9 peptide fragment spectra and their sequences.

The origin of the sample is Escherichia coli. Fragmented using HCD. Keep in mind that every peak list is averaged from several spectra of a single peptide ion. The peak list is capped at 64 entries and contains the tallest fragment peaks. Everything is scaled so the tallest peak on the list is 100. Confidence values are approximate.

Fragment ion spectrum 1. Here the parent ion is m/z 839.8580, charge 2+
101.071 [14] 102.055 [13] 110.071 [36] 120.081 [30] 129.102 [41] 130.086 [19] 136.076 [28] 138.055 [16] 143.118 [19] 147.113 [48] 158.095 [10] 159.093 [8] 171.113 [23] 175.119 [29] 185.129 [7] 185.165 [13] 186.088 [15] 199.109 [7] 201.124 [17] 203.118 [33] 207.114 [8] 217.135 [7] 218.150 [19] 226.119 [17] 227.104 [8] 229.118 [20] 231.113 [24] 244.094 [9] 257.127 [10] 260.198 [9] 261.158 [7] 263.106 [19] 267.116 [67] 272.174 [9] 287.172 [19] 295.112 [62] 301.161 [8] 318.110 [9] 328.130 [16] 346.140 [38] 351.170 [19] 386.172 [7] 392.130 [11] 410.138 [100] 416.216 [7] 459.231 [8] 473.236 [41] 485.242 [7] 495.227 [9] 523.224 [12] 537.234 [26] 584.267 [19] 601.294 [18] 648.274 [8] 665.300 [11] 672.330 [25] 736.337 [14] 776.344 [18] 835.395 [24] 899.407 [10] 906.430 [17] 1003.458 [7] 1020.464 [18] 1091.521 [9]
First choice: M(ox)FDLAN(deam)AYAQGEGM(ox)K
Match confidence: almost certain, 99%
Also possible: nothing close
Elemental formula: C71H107N17O26S2
Peaks accounted for:
410.138	b3
267.116	a2
295.112	b2
147.113	y1
473.236	y5-CH4SO
129.102	y1-H2O
346.140	b3-CH4SO
120.081	imm F
136.076	imm Y
537.234	y5
672.330	y7-CH4SO
835.395	y8-CH4SO
231.113	b2-CH4SO
287.172	y3-CH4SO
130.086	y1-NH3
351.170	y3
601.294	y6-CH4SO
906.430	y9-CH4SO
736.337	y7
101.071	imm Q
102.055	imm E
523.224	b4
392.130	b3-H2O
665.300	y6
257.127	internal-AQG
899.407	y8
244.094	internal-GEG
495.227	a4
648.274	y6-NH3
459.231	b4-CH4SO
416.216	y4-CH4SO
386.172	internal-AQGE

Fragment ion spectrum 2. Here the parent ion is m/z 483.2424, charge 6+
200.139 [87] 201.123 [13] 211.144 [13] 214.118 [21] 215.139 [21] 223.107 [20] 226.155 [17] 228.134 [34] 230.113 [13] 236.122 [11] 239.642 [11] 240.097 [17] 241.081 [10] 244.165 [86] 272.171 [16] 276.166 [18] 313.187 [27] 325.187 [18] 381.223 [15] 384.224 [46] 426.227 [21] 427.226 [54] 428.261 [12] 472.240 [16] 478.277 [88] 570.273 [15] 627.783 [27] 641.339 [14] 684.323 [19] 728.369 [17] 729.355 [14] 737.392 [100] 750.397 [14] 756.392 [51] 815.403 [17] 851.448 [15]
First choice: LTQEQLDNFRQEVHGNGLSSYPHPK
Match confidence: highly likely, 90%
Also possible: nothing close
Elemental formula: C126H192N38O41
Peaks accounted for:
478.277	y4
244.165	y2
215.139	b2
325.187	b3-H2O
815.403	y7
728.369	y6
226.155	y2-H2O
472.240	b4
381.223	y3
570.273	y11-NH3++
641.339	y5
239.642	y4++

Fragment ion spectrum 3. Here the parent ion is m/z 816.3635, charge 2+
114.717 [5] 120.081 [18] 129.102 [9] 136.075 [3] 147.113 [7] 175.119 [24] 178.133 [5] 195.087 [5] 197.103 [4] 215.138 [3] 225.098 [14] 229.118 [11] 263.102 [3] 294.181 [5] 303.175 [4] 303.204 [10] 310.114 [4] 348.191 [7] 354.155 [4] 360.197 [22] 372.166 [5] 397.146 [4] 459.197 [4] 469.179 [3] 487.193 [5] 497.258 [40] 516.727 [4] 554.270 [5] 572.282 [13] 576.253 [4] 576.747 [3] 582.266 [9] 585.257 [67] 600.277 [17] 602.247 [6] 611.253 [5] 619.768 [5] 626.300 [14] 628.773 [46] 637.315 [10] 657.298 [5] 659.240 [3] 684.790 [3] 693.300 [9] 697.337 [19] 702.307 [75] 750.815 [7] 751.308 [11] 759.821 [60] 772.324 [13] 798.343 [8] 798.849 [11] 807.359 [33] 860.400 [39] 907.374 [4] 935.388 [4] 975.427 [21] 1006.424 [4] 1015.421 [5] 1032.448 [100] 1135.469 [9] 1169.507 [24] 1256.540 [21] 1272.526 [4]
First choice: LN(deam)FSHGDYAEHGQR
Match confidence: almost certain, 99%
Also possible: nothing close
Elemental formula: C70H98N22O24
Peaks accounted for:
1032.448	y9
702.307	y12++
585.257	y10++
759.821	y13++
628.773	y11++
497.258	y4
860.400	y7
807.359	prec-H2O++
175.119	y1
1169.507	y10
360.197	y3
975.427	y8
1256.540	y11
697.337	y6
120.081	imm F
600.277	b5
626.300	y5
225.098	internal-SH
772.324	b7
572.282	a5
229.118	b2
751.308	y13-NH3++
1135.469	b10
693.300	y12-H2O++
582.266	b5-H2O
348.191	a3
750.815	y13-H2O++
372.166	internal-FSH
487.193	internal-N(deam)FSH
619.768	y11-H2O++
657.298	b6
195.087	internal-HG
1015.421	y9-NH3
354.155	internal-FSH-H2O
310.114	internal-HGD
935.388	b8
1272.526	b11
576.253	y10-H2O++
1006.424	b9
516.727	y9++
303.175	y2
197.103	internal-SH-CO
397.146	internal-SHGD
459.197	b8-H2O++
136.075	imm Y
576.747	y10-NH3++
263.102	internal-N(deam)F

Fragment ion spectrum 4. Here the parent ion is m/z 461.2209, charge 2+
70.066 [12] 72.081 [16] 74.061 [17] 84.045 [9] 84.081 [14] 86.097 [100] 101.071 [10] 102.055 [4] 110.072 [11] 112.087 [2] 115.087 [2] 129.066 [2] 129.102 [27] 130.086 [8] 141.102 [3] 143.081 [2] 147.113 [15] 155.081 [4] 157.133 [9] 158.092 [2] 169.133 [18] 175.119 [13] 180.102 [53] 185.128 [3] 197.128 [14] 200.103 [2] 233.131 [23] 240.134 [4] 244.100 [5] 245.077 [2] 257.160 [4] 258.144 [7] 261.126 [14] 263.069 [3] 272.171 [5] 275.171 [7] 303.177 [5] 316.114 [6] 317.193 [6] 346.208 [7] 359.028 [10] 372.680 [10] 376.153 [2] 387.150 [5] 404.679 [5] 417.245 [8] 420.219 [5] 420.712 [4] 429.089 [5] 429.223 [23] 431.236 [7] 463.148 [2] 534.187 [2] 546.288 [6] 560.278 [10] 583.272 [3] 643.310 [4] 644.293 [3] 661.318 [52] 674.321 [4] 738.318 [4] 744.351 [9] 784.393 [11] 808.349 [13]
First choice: LM(ox)DEAAQK
Match confidence: almost certain, 99%
Also possible: nothing close
Elemental formula: C37H64N10O15S
Peaks accounted for:
86.097	imm L/I
661.318	y6
129.102	y1-H2O
429.223	prec-CH4SO++
233.131	a2
147.113	y1
84.081	imm K-NH3
261.126	b2
197.128	b2-CH4SO
808.349	y7
101.071	imm Q
372.680	y7-CH4SO++
744.351	y7-CH4SO
84.045	imm E-H2O
417.245	y4
130.086	y1-NH3
258.144	y2-NH3
275.171	y2
346.208	y3
546.288	y5
316.114	internal-DEA
387.150	internal-DEAA
404.679	y7++
102.055	imm E
257.160	y2-H2O
643.310	y6-H2O
263.069	internal-M(ox)D
644.293	y6-NH3
583.272	b6-CH4SO
245.077	internal-DE
200.103	internal-AQ
376.153	b3
115.087	internal-AA-CO
143.081	internal-AA
463.148	internal-M(ox)DEA

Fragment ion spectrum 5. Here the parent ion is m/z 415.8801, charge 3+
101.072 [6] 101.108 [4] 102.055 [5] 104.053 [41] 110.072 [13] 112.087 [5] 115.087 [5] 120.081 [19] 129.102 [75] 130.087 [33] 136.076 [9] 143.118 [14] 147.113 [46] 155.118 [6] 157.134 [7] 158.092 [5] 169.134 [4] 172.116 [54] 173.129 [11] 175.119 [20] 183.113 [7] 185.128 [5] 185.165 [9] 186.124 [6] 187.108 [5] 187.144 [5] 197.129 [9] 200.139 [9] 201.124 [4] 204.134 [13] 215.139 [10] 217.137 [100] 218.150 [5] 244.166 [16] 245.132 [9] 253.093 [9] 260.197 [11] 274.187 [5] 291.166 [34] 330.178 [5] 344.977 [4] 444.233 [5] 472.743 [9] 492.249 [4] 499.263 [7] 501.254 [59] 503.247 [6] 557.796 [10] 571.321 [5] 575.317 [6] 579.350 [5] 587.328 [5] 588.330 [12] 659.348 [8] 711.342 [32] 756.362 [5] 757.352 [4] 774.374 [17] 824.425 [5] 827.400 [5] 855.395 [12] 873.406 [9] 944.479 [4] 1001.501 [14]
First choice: MIGGIDRPDSGK
Match confidence: almost certain, 99%
Also possible: nothing close
Elemental formula: C51H88N16O18S
Peaks accounted for:
217.137	a2
129.102	y1-H2O
501.254	y10++
147.113	y1
104.053	imm M
291.166	y3
130.087	y1-NH3
774.374	y7
1001.501	y10
204.134	y2
557.796	y11++
245.132	b2
472.743	y9++
659.348	y6
503.247	y5
186.124	y2-H2O
330.178	y6++
112.087	imm R-NH3
187.108	y2-NH3
444.233	y8++
756.362	y7-H2O
944.479	y9
492.249	y10-H2O++
101.108	imm K
757.352	y7-NH3

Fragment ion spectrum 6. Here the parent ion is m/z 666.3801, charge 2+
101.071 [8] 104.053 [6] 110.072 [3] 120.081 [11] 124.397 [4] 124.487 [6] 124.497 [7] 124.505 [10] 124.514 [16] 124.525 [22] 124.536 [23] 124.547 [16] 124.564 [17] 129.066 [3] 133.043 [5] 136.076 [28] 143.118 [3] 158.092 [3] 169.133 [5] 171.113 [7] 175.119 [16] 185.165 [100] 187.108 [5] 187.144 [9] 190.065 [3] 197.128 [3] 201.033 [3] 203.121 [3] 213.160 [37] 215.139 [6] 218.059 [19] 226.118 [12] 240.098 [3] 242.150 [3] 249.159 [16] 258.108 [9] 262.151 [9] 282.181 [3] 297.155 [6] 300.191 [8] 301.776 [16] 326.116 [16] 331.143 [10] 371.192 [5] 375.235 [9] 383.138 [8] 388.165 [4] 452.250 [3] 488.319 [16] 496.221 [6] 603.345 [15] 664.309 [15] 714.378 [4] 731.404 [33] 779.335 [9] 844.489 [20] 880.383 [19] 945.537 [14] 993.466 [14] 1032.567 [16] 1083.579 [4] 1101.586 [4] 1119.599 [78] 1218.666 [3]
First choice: LVSSTIQDILSR
Match confidence: almost certain, 99%
Also possible: nothing close
Elemental formula: C57H102N16O20
Peaks accounted for:
185.165	a2
1119.599	y10
213.160	b2
731.404	y6
844.489	y7
488.319	y4
1032.567	y9
175.119	y1
603.345	y5
945.537	y8
262.151	y2
187.144	internal-TI-CO
375.235	y3
101.071	imm Q
300.191	b3
215.139	internal-TI
187.108	internal-VS
1101.586	y10-H2O
714.378	y6-NH3
1218.666	y11
242.150	internal-IQ
282.181	b3-H2O
197.128	internal-TI-H2O
158.092	y1-NH3

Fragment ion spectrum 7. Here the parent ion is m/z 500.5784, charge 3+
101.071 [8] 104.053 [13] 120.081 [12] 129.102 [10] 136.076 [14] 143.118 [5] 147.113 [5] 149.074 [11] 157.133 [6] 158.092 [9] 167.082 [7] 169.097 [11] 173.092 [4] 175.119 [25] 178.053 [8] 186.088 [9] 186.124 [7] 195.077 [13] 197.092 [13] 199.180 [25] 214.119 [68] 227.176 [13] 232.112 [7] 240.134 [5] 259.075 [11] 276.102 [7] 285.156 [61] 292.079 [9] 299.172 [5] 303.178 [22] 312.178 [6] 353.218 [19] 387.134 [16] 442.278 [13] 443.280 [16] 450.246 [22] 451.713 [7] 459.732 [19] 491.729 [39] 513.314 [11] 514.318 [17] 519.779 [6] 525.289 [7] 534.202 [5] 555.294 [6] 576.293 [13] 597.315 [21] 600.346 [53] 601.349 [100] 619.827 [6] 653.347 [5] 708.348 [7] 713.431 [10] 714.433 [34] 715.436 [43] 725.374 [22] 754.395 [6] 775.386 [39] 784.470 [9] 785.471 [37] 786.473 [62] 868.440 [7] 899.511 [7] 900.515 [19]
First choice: MC(cam)VAGLNTQNVHR
Match confidence: highly likely, 90%
Also possible: nothing close
Elemental formula: C60H102N22O19S2
Peaks accounted for:
175.119	y1
104.053	imm M
292.079	b2
158.092	y1-NH3
101.071	imm Q
868.440	y7
525.289	y4
555.294	y10++
754.395	y6
519.779	y9++
312.178	y2
653.347	y5

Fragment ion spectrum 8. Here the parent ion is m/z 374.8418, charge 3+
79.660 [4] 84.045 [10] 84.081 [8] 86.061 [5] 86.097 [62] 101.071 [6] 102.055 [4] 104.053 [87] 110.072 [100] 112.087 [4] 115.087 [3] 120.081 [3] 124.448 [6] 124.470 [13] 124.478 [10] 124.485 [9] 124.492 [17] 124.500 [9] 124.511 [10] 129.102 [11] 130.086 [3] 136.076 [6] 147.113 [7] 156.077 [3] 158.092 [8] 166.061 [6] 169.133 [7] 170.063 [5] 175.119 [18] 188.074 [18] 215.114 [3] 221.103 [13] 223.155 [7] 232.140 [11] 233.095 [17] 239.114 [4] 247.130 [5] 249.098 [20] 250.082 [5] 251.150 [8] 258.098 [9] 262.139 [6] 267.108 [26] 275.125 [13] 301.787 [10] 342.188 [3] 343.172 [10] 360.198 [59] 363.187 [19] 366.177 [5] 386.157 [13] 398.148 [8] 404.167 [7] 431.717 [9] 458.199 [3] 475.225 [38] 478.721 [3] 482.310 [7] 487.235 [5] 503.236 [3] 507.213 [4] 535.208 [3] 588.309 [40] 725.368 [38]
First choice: MEHHLDQGR
Match confidence: almost certain, 99%
Also possible: nothing close
Elemental formula: C45H71N17O15S
Peaks accounted for:
110.072	imm H
104.053	imm M
86.097	imm L/I
360.198	y3
588.309	y5
725.368	y6
475.225	y4
267.108	internal-EH
249.098	internal-EH-H2O
363.187	y6++
175.119	y1
233.095	a2
275.125	internal-HH
386.157	internal-EHH-H2O
232.140	y2
343.172	y3-NH3
84.045	imm E-H2O
431.717	y7++
158.092	y1-NH3
251.150	internal-HL
398.148	b3
223.155	internal-HL-CO
404.167	internal-EHH
101.071	imm Q
247.130	internal-HH-CO
366.177	internal-HLD
487.235	y8-H2O++
112.087	imm R-NH3
507.213	a4
102.055	imm E
239.114	internal-EH-CO
215.114	y2-NH3
342.188	y3-H2O
458.199	y4-NH3
535.208	b4
503.236	internal-HHLD

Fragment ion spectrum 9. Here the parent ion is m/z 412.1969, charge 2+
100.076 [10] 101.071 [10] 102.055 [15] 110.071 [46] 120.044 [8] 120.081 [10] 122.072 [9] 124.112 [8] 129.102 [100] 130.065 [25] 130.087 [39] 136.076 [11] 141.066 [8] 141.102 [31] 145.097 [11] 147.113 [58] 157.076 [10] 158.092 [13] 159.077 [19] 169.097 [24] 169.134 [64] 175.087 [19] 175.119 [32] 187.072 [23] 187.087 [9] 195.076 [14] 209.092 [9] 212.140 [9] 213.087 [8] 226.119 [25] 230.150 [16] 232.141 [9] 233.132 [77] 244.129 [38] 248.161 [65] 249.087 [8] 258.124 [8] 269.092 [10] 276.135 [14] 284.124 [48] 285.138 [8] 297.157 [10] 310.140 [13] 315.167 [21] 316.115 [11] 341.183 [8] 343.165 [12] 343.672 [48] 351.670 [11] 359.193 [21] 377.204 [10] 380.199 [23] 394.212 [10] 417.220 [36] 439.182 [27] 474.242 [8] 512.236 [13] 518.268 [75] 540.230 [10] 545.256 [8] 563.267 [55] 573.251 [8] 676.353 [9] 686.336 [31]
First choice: M(ox)IGEETK
Match confidence: almost certain, 99%
Also possible: nothing close
Elemental formula: C33H58N8O14S
Peaks accounted for:
129.102	y1-H2O
233.132	a2
248.161	y2
147.113	y1
563.267	y5
130.087	y1-NH3
380.199	prec-CH4SO++
359.193	y3-H2O
230.150	y2-H2O
102.055	imm E
512.236	b5-CH4SO
316.115	internal-GEE
377.204	y3
676.353	y6
545.256	y5-H2O